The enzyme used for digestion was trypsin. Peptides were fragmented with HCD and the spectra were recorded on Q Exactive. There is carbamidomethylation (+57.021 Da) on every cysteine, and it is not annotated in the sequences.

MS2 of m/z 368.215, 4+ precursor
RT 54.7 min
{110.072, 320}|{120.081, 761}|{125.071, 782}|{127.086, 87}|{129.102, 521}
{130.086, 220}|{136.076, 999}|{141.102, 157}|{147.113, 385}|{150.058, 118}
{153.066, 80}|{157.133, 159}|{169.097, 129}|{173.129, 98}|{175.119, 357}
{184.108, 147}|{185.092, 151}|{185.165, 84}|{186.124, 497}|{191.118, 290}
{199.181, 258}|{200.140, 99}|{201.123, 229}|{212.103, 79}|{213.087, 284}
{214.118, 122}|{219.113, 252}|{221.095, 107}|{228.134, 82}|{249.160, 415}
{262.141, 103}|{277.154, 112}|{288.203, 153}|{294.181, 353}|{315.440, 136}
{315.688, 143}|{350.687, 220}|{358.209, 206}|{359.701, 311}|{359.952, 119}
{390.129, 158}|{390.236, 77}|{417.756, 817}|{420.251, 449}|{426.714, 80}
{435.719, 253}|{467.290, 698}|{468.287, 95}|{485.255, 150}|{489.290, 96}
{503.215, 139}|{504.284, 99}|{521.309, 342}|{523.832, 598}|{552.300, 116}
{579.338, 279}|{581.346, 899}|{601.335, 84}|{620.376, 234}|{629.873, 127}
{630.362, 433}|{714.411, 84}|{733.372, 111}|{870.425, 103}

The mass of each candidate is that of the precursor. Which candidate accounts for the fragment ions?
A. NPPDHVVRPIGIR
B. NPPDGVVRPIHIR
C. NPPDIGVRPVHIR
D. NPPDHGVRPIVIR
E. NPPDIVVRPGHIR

Result: E, NPPDIVVRPGHIR. b and y ions matched: 7 for A, 7 for B, 8 for C, 7 for D and 10 for E.

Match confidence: confident, 99%
Peak annotations: imm H (110.07), y1 (175.12), a2 (184.11), b2 (212.10), y2 (288.20), y11^4 (315.44), y11^4 isotope (315.69), y7^2 (417.76), y11^3 (420.25), y8^2 (467.29), y9^2 (523.83), y5 (579.34), y10^2 (581.35), y11^2 (629.87)